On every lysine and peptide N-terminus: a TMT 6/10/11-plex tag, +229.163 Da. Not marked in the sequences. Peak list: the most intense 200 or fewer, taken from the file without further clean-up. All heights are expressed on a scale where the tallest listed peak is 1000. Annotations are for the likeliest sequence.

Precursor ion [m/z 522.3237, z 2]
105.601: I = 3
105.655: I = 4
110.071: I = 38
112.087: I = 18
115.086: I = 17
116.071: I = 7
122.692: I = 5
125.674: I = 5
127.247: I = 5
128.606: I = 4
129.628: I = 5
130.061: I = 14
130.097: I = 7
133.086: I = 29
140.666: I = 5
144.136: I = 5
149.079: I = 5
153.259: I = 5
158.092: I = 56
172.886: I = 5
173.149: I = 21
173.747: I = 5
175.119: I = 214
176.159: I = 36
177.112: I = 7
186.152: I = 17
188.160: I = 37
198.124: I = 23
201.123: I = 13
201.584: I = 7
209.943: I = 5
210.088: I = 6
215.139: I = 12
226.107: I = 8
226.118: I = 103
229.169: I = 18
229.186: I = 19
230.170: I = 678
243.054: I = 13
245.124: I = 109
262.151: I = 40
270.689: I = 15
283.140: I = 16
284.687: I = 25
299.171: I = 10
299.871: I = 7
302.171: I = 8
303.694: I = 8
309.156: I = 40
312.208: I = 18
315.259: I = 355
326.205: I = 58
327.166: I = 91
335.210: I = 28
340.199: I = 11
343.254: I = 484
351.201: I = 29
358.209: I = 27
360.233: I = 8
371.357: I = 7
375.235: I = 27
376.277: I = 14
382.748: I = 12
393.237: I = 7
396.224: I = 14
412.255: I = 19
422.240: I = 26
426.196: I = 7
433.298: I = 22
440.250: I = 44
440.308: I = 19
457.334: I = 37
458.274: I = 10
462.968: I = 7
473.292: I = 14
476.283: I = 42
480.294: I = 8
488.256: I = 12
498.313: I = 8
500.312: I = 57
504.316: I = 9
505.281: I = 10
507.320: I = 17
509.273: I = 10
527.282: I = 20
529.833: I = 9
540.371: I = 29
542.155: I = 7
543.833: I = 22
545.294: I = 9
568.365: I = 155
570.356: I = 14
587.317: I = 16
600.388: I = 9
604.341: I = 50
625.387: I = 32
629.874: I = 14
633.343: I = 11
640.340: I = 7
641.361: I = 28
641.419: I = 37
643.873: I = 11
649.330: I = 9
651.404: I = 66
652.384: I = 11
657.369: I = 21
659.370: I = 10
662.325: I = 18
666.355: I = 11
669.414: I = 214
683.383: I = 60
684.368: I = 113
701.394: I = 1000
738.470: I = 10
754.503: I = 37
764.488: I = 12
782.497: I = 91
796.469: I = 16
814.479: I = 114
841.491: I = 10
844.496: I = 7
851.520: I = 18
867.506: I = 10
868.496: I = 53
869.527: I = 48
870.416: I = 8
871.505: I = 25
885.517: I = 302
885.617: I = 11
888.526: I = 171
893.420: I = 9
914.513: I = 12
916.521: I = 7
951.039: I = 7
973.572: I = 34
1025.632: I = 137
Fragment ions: 175.119 y_1 +R | 262.151 y_2 +S | 375.235 y_3 +L | 476.283 y_4 +T | 604.341 y_5 +Q | 701.394 y_6 +P | 351.201 y_6++ | 343.254 b_1 +L | 440.308 b_2 +P | 568.365 b_3 +Q | 669.414 b_4 +T | 782.497 b_5 +L | 869.527 b_6 +S | 158.092 y_1-NH3 | 245.124 y_2-NH3 | 358.209 y_3-NH3 | 458.274 y_4-H2O | 587.317 y_5-NH3 | 683.383 y_6-H2O | 684.368 y_6-NH3 | 651.404 b_4-H2O | 652.384 b_4-NH3 | 764.488 b_5-H2O | 851.520 b_6-H2O | 315.259 a_1 | 540.371 a_3 | 641.419 a_4 | 754.503 a_5 | 198.124 int PQ-CO | 201.123 int LS | 215.139 int TL | 226.118 int PQ | 302.171 int TLS | 309.156 int PQT-H2O | 327.166 int PQT | 440.250 int PQTL | 527.282 int PQTLS | 112.087 imm R-NH3 | 230.170 whole tag
Sequence: LPQTLSR
ID confidence: 0.99
Mods: only the fixed ones
Formula: C43[13C]4H83N12[15N]O13
Monoisotopic mass: 1042.6338 Da
Share of listed intensity explained: 68%
Bonds covered: 6 of 6
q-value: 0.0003
Taxon: Canis lupus

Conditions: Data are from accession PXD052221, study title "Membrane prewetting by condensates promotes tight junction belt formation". Sample organism: Canis lupus familiaris. Recorded for this sample: strain: MDCK-II. The proteins were cleaved with trypsin. MS instrument: Orbitrap Fusion Lumos.